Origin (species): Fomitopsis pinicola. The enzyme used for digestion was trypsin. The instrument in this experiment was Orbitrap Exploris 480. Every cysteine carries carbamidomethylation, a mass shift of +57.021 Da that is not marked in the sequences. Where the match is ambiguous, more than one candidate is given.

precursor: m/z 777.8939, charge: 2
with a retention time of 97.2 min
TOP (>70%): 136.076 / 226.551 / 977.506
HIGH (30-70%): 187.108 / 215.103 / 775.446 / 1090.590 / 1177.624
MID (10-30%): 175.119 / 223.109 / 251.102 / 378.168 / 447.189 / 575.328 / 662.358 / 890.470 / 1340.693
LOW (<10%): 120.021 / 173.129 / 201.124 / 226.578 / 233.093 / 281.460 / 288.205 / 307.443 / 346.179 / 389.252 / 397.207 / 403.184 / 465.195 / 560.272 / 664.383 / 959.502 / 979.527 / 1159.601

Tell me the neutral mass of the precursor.
Result 1553.773 Da; calc: (m/z − 1.00728) × 2.

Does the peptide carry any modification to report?
No, none to report.

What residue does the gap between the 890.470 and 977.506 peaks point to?
That is a gap of 87.036, so it matches serine (S) (residue mass 87.032).

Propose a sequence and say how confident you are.
DVYSLSDLSWTLR [0.99]

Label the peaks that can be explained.
136.076 = Y immonium | 173.129 = int SL-CO | 175.119 = y1 | 187.108 = a2 | 201.124 = int SL | 215.103 = b2 | 223.109 = int YS-CO | 233.093 = int YS-H2O | 251.102 = int YS | 288.205 = y2 | 378.168 = b3 | 389.252 = y3 | 403.184 = int SLSD | 447.189 = b4-H2O | 465.195 = b4 | 560.272 = b5-H2O | 575.328 = y4 | 662.358 = y5 | 775.446 = y6 | 890.470 = y7 | 959.502 = y8-H2O | 977.506 = y8 | 1090.590 = y9 | 1159.601 = y10-H2O | 1177.624 = y10 | 1340.693 = y11

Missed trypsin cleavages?
Zero.